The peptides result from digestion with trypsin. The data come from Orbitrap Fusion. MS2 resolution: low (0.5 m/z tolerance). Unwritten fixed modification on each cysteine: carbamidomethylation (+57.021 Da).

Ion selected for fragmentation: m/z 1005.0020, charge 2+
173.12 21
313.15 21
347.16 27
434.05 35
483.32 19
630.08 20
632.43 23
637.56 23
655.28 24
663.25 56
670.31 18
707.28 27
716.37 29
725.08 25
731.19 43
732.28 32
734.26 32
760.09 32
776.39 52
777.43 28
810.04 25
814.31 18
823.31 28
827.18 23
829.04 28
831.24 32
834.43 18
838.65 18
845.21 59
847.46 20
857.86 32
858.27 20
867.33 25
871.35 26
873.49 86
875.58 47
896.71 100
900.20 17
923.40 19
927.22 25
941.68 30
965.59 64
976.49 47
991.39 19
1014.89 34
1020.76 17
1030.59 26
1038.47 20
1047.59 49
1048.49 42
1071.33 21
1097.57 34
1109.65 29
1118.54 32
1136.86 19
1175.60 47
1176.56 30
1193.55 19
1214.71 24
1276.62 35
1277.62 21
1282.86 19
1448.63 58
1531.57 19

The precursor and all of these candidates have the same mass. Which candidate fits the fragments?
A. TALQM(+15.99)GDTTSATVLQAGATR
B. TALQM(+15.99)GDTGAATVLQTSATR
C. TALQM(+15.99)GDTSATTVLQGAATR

TALQM(+15.99)GDTGAATVLQTSATR, listed as B. Matches among the b and y ions: 8 for A, 14 for B and 8 for C.

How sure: firm
Identified fragments:
| m/z | ion |
|---|---|
| 173.12 | b2 |
| 347.16 | y3 |
| 434.05 | y4 |
| 663.25 | y6 |
| 725.08 | y15^2 |
| 776.39 | y7 |
| 777.43 | y7 13C |
| 834.43 | b8 |
| 875.58 | y8 |
| 976.49 | y9 |
| 1030.59 | y10-NH3 |
| 1047.59 | y10 |
| 1048.49 | y10 13C |
| 1118.54 | y11 |
| 1175.60 | y12 |
| 1176.56 | y12 13C |
| 1276.62 | y13 |
| 1277.62 | y13 13C |
| 1448.63 | y15 |